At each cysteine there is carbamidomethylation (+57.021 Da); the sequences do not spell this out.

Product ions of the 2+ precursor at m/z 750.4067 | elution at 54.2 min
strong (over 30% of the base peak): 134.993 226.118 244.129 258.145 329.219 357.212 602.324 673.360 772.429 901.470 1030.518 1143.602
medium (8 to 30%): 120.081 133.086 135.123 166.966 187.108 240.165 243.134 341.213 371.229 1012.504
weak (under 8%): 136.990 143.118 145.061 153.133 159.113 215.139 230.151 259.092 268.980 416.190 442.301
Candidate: VSGLLEEVAGGFTSK[Label:13C(6)], probability 99%
Molecular formula: C60[13C]6H108N16O23
Share of listed intensity explained: 79%
Backbone bonds with an ion: 11 of 14
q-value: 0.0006
Protein match: DNA mismatch repair protein Msh6 (Msh6, P54276)
Position in protein: 868-882
Precursor neutral mass: 1498.799 Da
Residues whose order the peaks leave open: V1-S2, G10-F12
Identified fragments:
imm. F: 120.081
y_1-H2O: 135.123
int SG: 145.061
y_1: 153.133
a_2: 159.113
b_2: 187.108
int LE-CO: 215.139
b_3-H2O: 226.118
y_2: 240.165
int LE: 243.134
b_3: 244.129
int SGL: 258.145
int EE: 259.092
a_4: 329.219
y_3: 341.213
b_4: 357.212
int SGLL: 371.229
y_6: 602.324
y_7: 673.360
y_8: 772.429
y_9: 901.470
y_10-H2O: 1012.504
y_10: 1030.518
y_11: 1143.602

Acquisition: The sample derives from Mus musculus. Conditions of this sample: material: embryonic stem cells; silac mix: Tet1 FLAG IP (light) vs empty vector IP (heavy). Peptides were produced with trypsin as the protease. MS instrument: LTQ Orbitrap Velos | fragmentation: HCD.